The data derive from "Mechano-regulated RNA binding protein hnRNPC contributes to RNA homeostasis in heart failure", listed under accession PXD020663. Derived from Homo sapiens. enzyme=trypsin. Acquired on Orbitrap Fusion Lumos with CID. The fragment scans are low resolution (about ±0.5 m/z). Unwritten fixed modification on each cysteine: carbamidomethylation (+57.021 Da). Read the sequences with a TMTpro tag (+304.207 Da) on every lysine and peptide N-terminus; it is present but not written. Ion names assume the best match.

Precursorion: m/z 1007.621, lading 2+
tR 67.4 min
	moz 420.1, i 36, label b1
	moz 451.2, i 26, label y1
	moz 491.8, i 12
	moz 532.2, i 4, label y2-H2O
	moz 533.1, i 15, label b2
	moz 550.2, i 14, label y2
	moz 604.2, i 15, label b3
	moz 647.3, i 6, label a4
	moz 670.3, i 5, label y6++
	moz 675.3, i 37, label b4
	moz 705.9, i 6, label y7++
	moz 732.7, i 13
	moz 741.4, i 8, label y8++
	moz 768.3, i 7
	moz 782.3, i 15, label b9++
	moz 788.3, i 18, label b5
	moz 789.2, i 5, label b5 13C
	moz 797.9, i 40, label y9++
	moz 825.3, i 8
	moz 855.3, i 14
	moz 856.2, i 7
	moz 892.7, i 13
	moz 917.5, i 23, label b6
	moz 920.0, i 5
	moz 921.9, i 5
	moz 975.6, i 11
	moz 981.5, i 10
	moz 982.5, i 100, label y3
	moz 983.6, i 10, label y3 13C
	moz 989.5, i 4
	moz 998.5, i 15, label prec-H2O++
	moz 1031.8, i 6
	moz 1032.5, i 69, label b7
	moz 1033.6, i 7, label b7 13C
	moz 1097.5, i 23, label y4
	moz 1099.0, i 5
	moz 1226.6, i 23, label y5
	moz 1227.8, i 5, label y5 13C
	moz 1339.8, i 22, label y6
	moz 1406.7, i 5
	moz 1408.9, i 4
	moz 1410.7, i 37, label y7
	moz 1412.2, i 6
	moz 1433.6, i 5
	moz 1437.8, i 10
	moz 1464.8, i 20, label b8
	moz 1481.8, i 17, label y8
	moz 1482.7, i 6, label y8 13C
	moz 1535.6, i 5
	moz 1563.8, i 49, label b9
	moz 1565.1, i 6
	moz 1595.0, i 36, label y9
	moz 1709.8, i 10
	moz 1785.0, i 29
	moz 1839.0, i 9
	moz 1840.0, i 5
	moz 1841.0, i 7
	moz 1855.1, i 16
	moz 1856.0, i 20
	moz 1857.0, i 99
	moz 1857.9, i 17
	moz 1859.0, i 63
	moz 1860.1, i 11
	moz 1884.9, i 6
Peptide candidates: {"DLAALEDKVK": "99%"}
Mods: only the fixed ones
Formula: C72[13C]21H159N15[15N]6O26
Monoisotopic mass: 2013.2292 Da
Intensity explained: 61%
Neutral mass: 2013.227 Da
Order not shown by the fragments: none